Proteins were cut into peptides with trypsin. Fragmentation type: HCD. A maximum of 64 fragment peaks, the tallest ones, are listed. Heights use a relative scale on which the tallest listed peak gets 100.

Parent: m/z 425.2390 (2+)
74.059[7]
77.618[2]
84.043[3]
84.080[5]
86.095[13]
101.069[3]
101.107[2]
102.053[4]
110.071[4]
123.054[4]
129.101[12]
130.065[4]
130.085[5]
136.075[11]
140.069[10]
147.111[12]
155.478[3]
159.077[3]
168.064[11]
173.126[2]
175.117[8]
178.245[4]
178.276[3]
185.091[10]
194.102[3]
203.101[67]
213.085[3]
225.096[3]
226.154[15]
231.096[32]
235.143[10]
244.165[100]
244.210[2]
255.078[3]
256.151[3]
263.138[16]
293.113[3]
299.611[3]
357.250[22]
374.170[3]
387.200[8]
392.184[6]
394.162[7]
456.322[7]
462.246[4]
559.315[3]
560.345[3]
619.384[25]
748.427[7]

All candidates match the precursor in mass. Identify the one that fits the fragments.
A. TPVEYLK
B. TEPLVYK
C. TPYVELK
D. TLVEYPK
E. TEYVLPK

The answer is E. Tally of matched b and y ions: 2 for A, 4 for B, 2 for C, 3 for D and 8 for E.

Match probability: 99%
Marked peaks:
y1: 147.111
y2: 244.165
y3: 357.250
y4: 456.322
y5: 619.384
y6: 748.427
b2: 231.096
b3: 394.162
y1-H2O: 129.101
y1-NH3: 130.085
y2-H2O: 226.154
b2-H2O: 213.085
a1: 74.059
a2: 203.101
internal-YV-CO: 235.143
internal-YV: 263.138
internal-EY: 293.113
internal-EYV-H2O: 374.170
internal-EYV: 392.184
immonium E-H2O: 84.043
immonium K-NH3: 84.080
immonium L/I: 86.095
immonium K: 101.107
immonium Y: 136.075